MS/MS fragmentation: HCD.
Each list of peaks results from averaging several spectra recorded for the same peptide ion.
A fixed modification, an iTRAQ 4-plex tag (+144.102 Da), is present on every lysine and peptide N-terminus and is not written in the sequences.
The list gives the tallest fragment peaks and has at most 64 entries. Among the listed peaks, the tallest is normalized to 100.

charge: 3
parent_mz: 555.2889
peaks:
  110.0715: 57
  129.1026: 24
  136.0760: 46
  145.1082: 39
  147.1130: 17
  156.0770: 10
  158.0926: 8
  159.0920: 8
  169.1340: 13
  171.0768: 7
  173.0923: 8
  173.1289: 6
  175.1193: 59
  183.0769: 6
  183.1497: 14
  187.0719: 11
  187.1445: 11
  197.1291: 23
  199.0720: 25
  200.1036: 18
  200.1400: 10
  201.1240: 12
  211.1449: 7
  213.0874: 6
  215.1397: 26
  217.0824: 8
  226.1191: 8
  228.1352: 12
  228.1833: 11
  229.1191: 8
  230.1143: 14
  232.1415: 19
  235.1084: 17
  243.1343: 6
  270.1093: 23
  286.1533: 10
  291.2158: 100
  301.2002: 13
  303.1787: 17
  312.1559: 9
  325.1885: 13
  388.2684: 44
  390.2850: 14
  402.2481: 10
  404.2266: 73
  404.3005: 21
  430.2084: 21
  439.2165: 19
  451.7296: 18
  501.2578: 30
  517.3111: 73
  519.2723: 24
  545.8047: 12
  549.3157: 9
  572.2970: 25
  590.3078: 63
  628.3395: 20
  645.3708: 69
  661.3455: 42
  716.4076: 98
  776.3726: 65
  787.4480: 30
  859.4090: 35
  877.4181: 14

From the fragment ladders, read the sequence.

The precursor, m/z 555.2889 with charge state 3+, has neutral mass 1662.845 Da.

The y-ion series, read from the C-terminus, with a start of 19.018 (water plus a proton):
y1 175.1193: +156.1015 = R
y2 303.1787: +128.0594 = Q
y3 404.2266: +101.0479 = T
y4 517.3111: +113.0845 = L/I
y5 645.3708: +128.0597 = Q
y6 716.4076: +71.0368 = A
y7 787.4480: +71.0404 = A
Delta (MH+ - last y): 876.40 = unidentified residues

Reading the b ions from the N-terminus, with a proton (1.007) as the start:
b1 232.1415: +231.1342 = S with the terminal +144.10
b3 519.2723: +287.1308 = a mass that would fit M + R, or T + W
b4 590.3078: +71.0355 = A
b5 661.3455: +71.0377 = A
b6 776.3726: +115.0271 = D
b7 877.4181: +101.0455 = T

Sequence with mass gaps: S[287.1308 Da]AADTAAQLTQR. Any L could be I.

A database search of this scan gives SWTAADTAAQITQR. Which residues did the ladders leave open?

- WT: calculated 287.127, observed 287.1308
Total: 1662.845 Da calculated, 1662.845 Da from the precursor.

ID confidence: high
Fragment matches: 145.1082: tag ion, 158.0926: y1-NH3+, 159.0920: immonium W, 173.0923: internal TA, 175.1193: y1+, 187.0719: internal AD, 187.1445: internal IT-CO, 197.1291: internal IT-H2O, 199.0720: internal DT-H2O, 200.1036: internal AQ, 215.1397: internal IT, 217.0824: internal DT, 230.1143: internal TQ, 232.1415: b1+, 286.1533: y2-NH3+, 303.1787: y2+, 404.2266: y3+, 430.2084: internal WTAA, 501.2578: b3-H2O+, 517.3111: y4+, 519.2723: b3+, 572.2970: b4-H2O+, 590.3078: b4+, 628.3395: y5-NH3+, 645.3708: y5+, 661.3455: b5+, 716.4076: y6+, 776.3726: b6+, 787.4480: y7+, 859.4090: b7-H2O+, 877.4181: b7+